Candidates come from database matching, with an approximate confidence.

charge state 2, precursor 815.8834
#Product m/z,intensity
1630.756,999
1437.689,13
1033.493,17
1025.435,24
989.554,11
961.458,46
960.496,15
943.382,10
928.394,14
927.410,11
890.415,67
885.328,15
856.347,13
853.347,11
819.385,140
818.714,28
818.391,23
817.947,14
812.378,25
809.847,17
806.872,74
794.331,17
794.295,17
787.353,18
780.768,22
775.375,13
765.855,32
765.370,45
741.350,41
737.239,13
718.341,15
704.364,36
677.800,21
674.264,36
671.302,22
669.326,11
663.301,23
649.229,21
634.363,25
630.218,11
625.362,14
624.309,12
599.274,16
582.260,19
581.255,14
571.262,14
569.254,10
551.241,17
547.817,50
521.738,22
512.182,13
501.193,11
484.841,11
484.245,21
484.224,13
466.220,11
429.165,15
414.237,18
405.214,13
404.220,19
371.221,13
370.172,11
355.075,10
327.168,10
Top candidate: TPGLDDAAAN(deam)GGSVDAAK
How sure: 90%
Mods: deamidation on N10; Molecular formula: C66H107N19O29; Calculated monoisotopic mass: 1629.7482 Da; Error: +2.5 ppm; Explained intensity: 23%; Organism: Caulobacter vibrioides; Measured neutral mass: 1629.752 Da; Order not shown by the fragments: P2-D5, G11-V14, D15-K18
Assigned peaks: 819.39 (y9), 806.87 (precursor-18(2+)), 890.42 (y10), 961.46 (y11), 765.37 (y17(2+)), 741.35 (b8), 704.36 (y8), 812.38 (b9), 484.25 (b5), 404.22 (y4), 599.27 (b6), 581.26 (b6-18), 927.41 (b10)

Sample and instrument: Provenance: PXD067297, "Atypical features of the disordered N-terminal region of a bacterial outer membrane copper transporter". Organism: Caulobacter vibrioides NA1000. Conditions of this sample: strain: NA1000; medium: PYE. Protein cleavage by trypsin. Instrument for these spectra: timsTOF Pro.